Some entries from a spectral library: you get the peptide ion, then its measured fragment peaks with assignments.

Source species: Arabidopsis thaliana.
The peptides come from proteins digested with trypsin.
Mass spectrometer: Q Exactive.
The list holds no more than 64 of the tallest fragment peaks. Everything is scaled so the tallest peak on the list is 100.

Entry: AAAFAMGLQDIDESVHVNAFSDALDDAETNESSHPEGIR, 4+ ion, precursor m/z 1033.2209
143.081|9 b2
169.097|4
175.116|4 y1
191.117|3 AF-28 internal
214.118|19 b3
219.112|6 AF internal
245.127|2
260.106|2 AMG internal
285.156|6 VNA internal
290.148|10 AAF internal
316.165|5
333.188|9 a4
345.225|3 y3
361.185|17 b4
387.200|7
399.202|4
404.229|6 a5
414.199|3 GLQD internal
432.223|12 b5
441.725|3 y8^2
470.239|4
487.266|2
492.224|3
518.240|3
563.261|7 b6
571.319|32 y5
613.789|6 y11^2
620.288|3 b7
678.314|4 y12^2
708.376|6 y6
713.828|11 y13^2
771.342|9 y14^2
795.400|4 y7
828.857|3 y15^2
871.719|2
882.441|9 y8
885.902|2
920.915|9 y17^2
1014.447|10 y28^3
1021.941|3 y19^2
1052.139|9 y29^3
1090.479|21 y30^3
1127.161|29
1170.864|24 y32^3
1183.865|17
1189.870|100 y33^3
1193.556|3
1226.566|15 y11
1227.873|11
1233.551|62 y34^3
1237.557|12 y23^2
1256.898|47
1306.588|18
1355.623|10 y12
1385.604|2
1399.130|8 y26^2
1427.641|2
1463.652|7 y27^2
1521.167|12 y28^2
1541.669|6 y14
1577.195|6
1634.714|11
1656.709|12 y15
1840.810|4 y17
Estimated confidence: 0.99

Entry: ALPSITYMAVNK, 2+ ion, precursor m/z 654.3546
143.117|4 AV-28 internal
147.112|10 y1
157.096|10 PS-28 internal
157.132|30 a2
167.081|9 PS-18 internal
171.112|3 AV internal
175.118|5
185.092|32 PS internal
185.141|25
187.143|7 IT-28 internal
197.125|3
215.138|13 IT internal
217.136|5
225.099|7
226.119|4
227.100|5
244.130|4 y2-17
258.108|4
261.154|17 y2
265.116|5 TY internal
270.181|4
276.906|4
280.165|16 LPS-18 internal
294.182|5
298.176|9 LPS internal
302.152|4 MAV internal
309.207|4
360.224|10 y3
399.223|9 PSIT internal
431.261|12 y4
458.267|5
467.195|7 TYMA internal
505.258|8 y9-17^2
544.278|4
554.296|6
560.279|13
562.293|100 y5
659.345|5
725.363|24 y6
826.410|52 y7
867.677|5
939.497|32 y8
1008.502|14 y9-18
1026.528|43 y9
1083.550|8
1123.574|39 y10
Estimated confidence: 0.99

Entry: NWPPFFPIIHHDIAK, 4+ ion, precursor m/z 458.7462
147.112|19 y1
159.091|12 immonium W
169.076|6
183.149|55 PI-28 internal
187.097|5
195.112|6 y5^3
199.180|5
211.144|35 PI internal
215.139|5
217.133|17 PF-28 internal
218.150|19 y2
234.124|6
245.126|18 PF internal
251.150|9 IH internal
253.093|12 HD internal
256.108|8
269.125|6
273.136|24 a2
275.124|11 HH internal
301.128|6 b2
314.187|20
324.229|7 PII internal
331.234|10 y3
342.181|98 PPF internal
348.538|41 y9^3
357.190|15
360.692|18 y6^2
372.142|8
390.154|7 HHD internal
398.182|22 b3
399.734|7
413.732|5
417.232|17 y7^2
433.293|6
437.213|6 HDIA internal
446.260|12 y4
460.786|22
467.237|7 a4
473.778|23 y8^2
478.209|10 b4-17
479.267|5
489.251|10 PPFF internal
495.235|12 b4
503.236|15 IHHD internal
511.288|11 y13^3
522.303|100 y9^2
574.270|7
583.318|39 y5
595.834|10 y10^2
597.279|5
601.314|7
611.361|10
614.310|14 a5
616.320|9 b10-18^2
625.281|10 b5-17
642.301|26 b5
687.361|7
710.424|9
713.375|26 PIIHHD internal
720.376|38 y6
826.461|11
833.462|36 y7
897.491|15
946.546|9 y8
Estimated confidence: 0.99

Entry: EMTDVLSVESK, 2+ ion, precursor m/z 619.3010
143.118|4
147.113|11 y1
159.113|5
167.081|30
171.101|15
173.127|17 LS-28 internal
175.119|12
185.092|39
187.124|30
189.087|6 TD-28 internal
199.071|6 TD-18 internal
201.123|12 LS internal
213.160|4 VL internal
215.089|20
217.082|27 TD internal
229.117|5 VE internal
233.095|58 a2
234.145|41 y2
243.080|17 b2-18
261.091|15 b2
261.156|4
270.145|4
282.182|6
316.150|19 TDV internal
319.172|4
326.116|7
344.126|20 b3-18
345.175|24 y3-18
360.318|4
363.186|26 y3
369.160|5
395.136|8
413.152|8
429.231|6 TDVL internal
441.142|29
447.654|5
459.153|55 b4-18
462.255|19 y4
471.295|8
498.259|7
512.217|14
530.229|12
536.253|5
549.287|91 y5
552.275|9
558.222|15 b5-18
561.288|6
564.300|5
603.385|5
644.364|8 y6-18
651.340|6
662.370|100 y6
708.332|5
761.437|47 y7
780.387|7
829.893|8
876.471|48 y8
909.443|8
977.511|85 y9
1038.475|35
Estimated confidence: 0.99

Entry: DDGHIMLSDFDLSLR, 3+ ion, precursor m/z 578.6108
158.093|5 y1-17
159.092|6
171.113|3
173.128|6 LS-28 internal
175.075|6
175.119|20 y1
183.114|3 LS-18 internal
187.108|6
195.088|4 GH internal
201.123|13 LS internal
203.069|11 a2
215.103|3
217.114|5
229.118|4 DL internal
235.107|17 DF-28 internal
263.102|11 DF internal
271.176|4 y2-17
272.172|8
288.202|10 y2
297.136|4
308.173|4 GHI internal
316.151|4 LSD internal
321.141|5
358.209|5 y3-17
371.171|4
375.235|49 y3
378.130|3 DFD internal
379.136|4
397.148|14 a4
425.142|46 b4
461.202|3
465.162|3 SDFD internal
470.304|3 y4-18
471.292|5 y4-17
488.319|76 y4
493.209|3
510.235|10
520.216|3 b5-18
533.297|3
538.226|54 b5
570.327|3
585.324|4
593.276|3
603.345|100 y5
613.336|4
641.271|7 a6
645.372|11
669.268|58 b6
742.401|4
745.580|3
750.413|38 y6
754.357|7 a7
782.350|26 b7
829.441|4
847.433|6 y7-18
851.371|7 b8-18
865.442|24 y7
872.545|3
934.468|5 y8-18
942.535|5
952.469|21 y8
966.393|5 b9-18
984.404|34 b9
1246.510|9 b11
Estimated confidence: 0.99

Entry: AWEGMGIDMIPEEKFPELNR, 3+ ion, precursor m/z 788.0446
143.118|6 GI-28 internal
159.091|6 immonium W
171.112|6 GI internal
175.119|4 y1
183.126|2
185.134|3
187.086|20
201.124|4 ID-28 internal
227.102|3 PE internal
229.118|3 ID internal
230.129|18 a2
247.075|3 DM internal
258.124|26 b2
286.139|5 GID internal
296.140|2
300.102|3
341.183|3
356.145|3 PEE internal
385.244|2
387.168|2 b3
402.247|2 y3
417.180|6 MGID internal
444.188|3 b4
484.245|4
499.231|3
530.262|2
560.308|7
585.231|5
605.242|2
628.342|16 y5
629.825|34 y10^2
643.860|6
686.369|3 y11^2
698.391|3
734.286|4
747.394|2
751.887|4 y12^2
757.916|7
775.411|11 y6
782.434|4
809.399|11 y13^2
814.460|9
866.444|2
882.987|21
894.450|16 y15^2
903.504|7 y7
939.528|7
959.970|3 y16^2
988.483|24 y17^2
996.545|8
1032.546|7 y8
1038.562|4
1043.996|6 y18-18^2
1047.072|19
1053.005|27 y18^2
1096.606|11
1119.565|5
1161.589|3 y9
1232.653|2
1240.636|5 y10-18
1258.642|100 y10
1371.724|7 y11
1502.769|4 y12
1617.782|6 y13
Estimated confidence: 0.99